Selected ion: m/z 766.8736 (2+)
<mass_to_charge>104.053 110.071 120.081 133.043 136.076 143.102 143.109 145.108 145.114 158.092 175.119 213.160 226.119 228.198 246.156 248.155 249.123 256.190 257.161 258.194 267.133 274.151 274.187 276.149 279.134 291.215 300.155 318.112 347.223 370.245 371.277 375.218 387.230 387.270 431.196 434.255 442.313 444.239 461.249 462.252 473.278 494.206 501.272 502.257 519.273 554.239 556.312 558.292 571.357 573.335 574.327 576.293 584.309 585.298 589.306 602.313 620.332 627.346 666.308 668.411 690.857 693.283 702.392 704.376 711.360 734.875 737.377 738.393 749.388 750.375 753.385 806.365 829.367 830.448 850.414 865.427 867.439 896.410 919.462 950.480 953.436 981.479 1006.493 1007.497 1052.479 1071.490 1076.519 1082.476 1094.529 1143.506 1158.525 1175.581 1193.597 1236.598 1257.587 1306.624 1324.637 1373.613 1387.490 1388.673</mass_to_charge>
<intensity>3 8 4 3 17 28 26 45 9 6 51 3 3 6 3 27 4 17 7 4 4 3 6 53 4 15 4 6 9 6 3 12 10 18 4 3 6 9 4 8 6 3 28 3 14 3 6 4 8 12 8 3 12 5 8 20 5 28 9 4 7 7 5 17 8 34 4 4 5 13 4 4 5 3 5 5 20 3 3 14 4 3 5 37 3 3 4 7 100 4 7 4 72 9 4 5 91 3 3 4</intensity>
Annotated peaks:
mz,ion
175.119,y1
274.187,y2
387.270,y3
573.335,y5
704.376,y6
867.439,y7
1071.490,y9
1158.525,y10
1257.587,y11
276.149,b1
375.218,b2
462.252,b3
519.273,b4
666.308,b5
829.367,b6
158.092,y1-NH3
257.161,y2-NH3
370.245,y3-NH3
556.312,y5-NH3
850.414,y7-NH3
950.480,y8-CH4SO
1007.497,y9-CH4SO
1094.529,y10-CH4SO
1193.597,y11-CH4SO
444.239,b3-H2O
896.410,b7-CH4SO
953.436,b8-CH4SO
1082.476,b9-CH4SO
248.155,a1
347.223,a2
434.255,a3
734.875,parent-CH4SO^2+
300.155,internal GEL
318.112,internal MGE
431.196,internal MGEL
104.053,immonium M
136.076,immonium Y
145.108,intact tag
Leading candidate: (itraq4)-MVSGM(ox)YMGELVR
Estimated confidence: very strong, 99%
Calculated mass: 1531.7319 Da; Mass error: +0.5 ppm; Matched intensity: 56%; Bonds covered: 10 of 11; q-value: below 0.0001; Protein match: Hexokinase-1 (Hk1, P17710); Residues: 352-363; Order not shown by the fragments: G8-E9

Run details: Sample origin: Mus musculus. Experimental condition: material: sperm; itraq mix: Cmtm4 knockout and wild type. Digestion enzyme: trypsin. The instrument in this experiment was Q Exactive.